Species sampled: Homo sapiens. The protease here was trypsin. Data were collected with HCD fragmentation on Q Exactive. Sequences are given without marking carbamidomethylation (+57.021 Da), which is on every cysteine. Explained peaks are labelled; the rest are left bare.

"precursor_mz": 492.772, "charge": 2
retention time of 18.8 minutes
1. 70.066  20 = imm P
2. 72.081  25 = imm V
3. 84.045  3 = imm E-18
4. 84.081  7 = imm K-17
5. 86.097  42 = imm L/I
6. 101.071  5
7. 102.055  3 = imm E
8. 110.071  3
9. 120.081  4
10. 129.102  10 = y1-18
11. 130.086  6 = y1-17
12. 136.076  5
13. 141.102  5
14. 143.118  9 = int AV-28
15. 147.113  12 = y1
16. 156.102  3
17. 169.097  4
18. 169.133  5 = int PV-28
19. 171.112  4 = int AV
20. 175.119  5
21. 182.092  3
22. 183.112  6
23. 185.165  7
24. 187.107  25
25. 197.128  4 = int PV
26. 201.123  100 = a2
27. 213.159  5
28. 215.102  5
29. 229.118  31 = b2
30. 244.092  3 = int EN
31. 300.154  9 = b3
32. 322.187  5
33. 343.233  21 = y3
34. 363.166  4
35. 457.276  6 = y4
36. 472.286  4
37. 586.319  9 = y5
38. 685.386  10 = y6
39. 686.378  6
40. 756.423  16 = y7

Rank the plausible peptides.
DLAVENPVK
Estimated confidence: 99%